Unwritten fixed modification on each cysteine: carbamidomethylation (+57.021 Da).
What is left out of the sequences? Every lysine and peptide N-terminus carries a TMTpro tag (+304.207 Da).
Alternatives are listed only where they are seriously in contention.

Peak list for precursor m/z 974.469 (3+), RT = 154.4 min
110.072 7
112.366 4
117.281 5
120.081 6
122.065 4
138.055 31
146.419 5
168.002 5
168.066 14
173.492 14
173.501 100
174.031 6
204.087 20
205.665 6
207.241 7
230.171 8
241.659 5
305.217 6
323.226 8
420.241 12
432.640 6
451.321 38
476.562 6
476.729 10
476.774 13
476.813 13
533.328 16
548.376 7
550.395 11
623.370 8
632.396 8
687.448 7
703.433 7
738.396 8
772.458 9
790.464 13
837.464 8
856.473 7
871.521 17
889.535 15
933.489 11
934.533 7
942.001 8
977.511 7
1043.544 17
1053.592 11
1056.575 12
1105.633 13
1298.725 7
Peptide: DLVASVPDMQGDGEDNHVDGDK (high)
Molecular formula: C109[13C]14H195N29[15N]4O46S; Explained intensity: 29%; Backbone bonds with an ion: 10 of 21; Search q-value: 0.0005; Protein: Dr1-associated corepressor (Drap1, Q9D6N5); Protein's organism: Mus musculus; Neutral mass: 2920.385 Da
Ions assigned:
110.072 7 imm H
112.366 4 ?
117.281 5 ?
120.081 6 ?
122.065 4 ?
138.055 31 ?
146.419 5 ?
168.002 5 ?
168.066 14 ?
173.492 14 ?
173.501 100 ?
174.031 6 ?
204.087 20 ?
205.665 6 ?
207.241 7 ?
230.171 8 ?
241.659 5 ?
305.217 6 intact tag
323.226 8 ?
420.241 12 b(1)
432.640 6 ?
451.321 38 y(1)
476.562 6 ?
476.729 10 ?
476.774 13 ?
476.813 13 ?
533.328 16 b(2)
548.376 7 ?
550.395 11 ?
623.370 8 y(3)
632.396 8 b(3)
687.448 7 ?
703.433 7 b(4)
738.396 8 y(4)
772.458 9 b(5)-H2O
790.464 13 b(5)
837.464 8 y(5)
856.473 7 ?
871.521 17 b(6)-H2O
889.535 15 b(6)
933.489 11 ?
934.533 7 ?
942.001 8 ?
977.511 7 ?
1043.544 17 ?
1053.592 11 ?
1056.575 12 ?
1105.633 13 ?
1298.725 7 ?

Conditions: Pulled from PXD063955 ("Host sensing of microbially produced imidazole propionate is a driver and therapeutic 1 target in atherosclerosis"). Source species: Mus musculus. The digesting enzyme was trypsin. Measured on Orbitrap Fusion (HCD).